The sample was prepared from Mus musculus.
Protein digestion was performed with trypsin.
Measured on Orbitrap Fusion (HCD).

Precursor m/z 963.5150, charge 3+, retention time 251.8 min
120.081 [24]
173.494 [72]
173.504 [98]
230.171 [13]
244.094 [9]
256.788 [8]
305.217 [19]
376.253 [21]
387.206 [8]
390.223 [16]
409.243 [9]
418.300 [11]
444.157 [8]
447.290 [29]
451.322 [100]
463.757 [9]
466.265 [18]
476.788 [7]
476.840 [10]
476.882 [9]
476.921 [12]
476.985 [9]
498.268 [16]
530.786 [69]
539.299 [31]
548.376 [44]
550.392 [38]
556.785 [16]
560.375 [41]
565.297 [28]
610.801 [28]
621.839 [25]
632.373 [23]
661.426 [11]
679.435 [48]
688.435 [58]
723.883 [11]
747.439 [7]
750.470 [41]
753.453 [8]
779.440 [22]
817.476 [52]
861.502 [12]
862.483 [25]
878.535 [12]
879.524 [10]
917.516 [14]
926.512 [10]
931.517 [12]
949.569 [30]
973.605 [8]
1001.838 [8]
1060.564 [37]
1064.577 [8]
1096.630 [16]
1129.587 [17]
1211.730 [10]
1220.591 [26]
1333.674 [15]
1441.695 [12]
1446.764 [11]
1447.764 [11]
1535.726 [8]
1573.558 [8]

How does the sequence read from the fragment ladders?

Precursor m/z = 963.5150, charge = 3+, neutral mass = 2887.523 Da.

Series: y; read from: C-terminus; start: water plus a proton (19.018):
y1 451.322: +432.304 = K(+304.21)
y2 550.392: +99.070 = V
y3 679.435: +129.043 = E
y4 750.470: +71.035 = A
y5 878.535: +128.065 = Q
y6 949.569: +71.034 = A
y7 1096.630: +147.061 = F
Last y ion to MH+: 1791.90 = a gap, left open

The b ladder begins at 1.007 (a proton) and is read from the N-terminus:
b1 376.253: +375.246 = A with the terminal +304.21
b2 447.290: +71.037 = A
b3 560.375: +113.085 = L/I
b4 688.435: +128.060 = Q
b5 817.476: +129.041 = E
b6 931.517: +114.041 = N
b7 1060.564: +129.047 = E
b8 1220.591: +160.027 = C(+57.02)
b9 1333.674: +113.083 = L/I
b10 1446.764: +113.090 = L/I

Across the two ladders, b 1446.764 to the complement of y 1096.630: 346.14 = a gap, left open

From these steps alone: (tmtpro)-AALQENEC(cam)LL{346.14}FAQAEVK(tmtpro). L stands for leucine or isoleucine, which have the same mass.

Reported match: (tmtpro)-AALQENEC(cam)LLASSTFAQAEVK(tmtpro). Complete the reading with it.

ASST weighs 346.149, for the gap of 346.14.
Its calculated mass is 2887.525 Da, and the precursor gives 2887.523.

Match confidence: almost certain
Fragment matches: 120.08 imm F; 244.09 EN internal; 305.22 tag ion; 376.25 b1+; 387.21 C(cam)LL internal; 447.29 b2+; 451.32 y1+; 550.39 y2+; 560.38 b3+; 661.43 y3-H2O+; 679.44 y3+; 688.44 b4+; 750.47 y4+; 817.48 b5+; 861.50 y5-NH3+; 878.54 y5+; 931.52 b6+; 949.57 y6+; 1060.56 b7+; 1096.63 y7+; 1220.59 b8+; 1333.67 b9+; 1446.76 b10+; 1447.76 b10+ isotope